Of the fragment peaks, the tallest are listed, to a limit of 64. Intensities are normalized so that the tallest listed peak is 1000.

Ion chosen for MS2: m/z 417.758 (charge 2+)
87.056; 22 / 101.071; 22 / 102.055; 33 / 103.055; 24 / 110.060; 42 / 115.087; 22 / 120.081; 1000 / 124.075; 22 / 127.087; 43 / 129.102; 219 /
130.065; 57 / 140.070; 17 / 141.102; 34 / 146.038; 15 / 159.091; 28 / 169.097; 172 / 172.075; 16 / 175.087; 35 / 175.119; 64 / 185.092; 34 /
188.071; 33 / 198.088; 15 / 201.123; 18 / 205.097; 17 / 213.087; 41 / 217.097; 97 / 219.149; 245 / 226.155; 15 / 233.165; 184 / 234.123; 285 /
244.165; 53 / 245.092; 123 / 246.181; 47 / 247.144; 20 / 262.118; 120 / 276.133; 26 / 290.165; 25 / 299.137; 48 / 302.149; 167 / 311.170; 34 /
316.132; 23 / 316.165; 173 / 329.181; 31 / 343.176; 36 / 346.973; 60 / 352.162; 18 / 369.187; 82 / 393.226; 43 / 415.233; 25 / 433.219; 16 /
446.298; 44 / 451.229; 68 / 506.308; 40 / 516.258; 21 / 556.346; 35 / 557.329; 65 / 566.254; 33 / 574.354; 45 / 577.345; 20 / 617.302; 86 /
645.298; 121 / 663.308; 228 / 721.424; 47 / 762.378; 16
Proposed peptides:
1. LFQSIVK [probable, 95%]
Molecular formula: C40H67N9O10
Matched intensity: 36%
Cleavages seen: 4 of 6
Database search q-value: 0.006
Species: Priestia megaterium
Precursor neutral mass: 833.501 Da
Peak identities: y2 at 246.181, y4 at 446.298, y5 at 574.354, y6 at 721.424, y1-18 at 129.102, y5-18 at 556.346, y5-17 at 557.329, a2 at 233.165, QSI-18 internal at 311.170, QSI internal at 329.181, immonium Q at 101.071, immonium F at 120.081

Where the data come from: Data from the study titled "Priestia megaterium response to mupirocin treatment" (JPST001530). Species sampled: Priestia megaterium NBRC 15308 = ATCC 14581. The study examines the expression of two isoleucyl-tRNA synthetase genes (ileS1, constitutive; ileS2, stress-induced and conferring mupirocin resistance) in Priestia megaterium. Cells were grown under control conditions and with mupirocin, and their proteomes were analysed. Conditions of this sample: strain: NBRC 15308 (ATCC 14581). Digested with trypsin. The spectra were recorded on Q Exactive.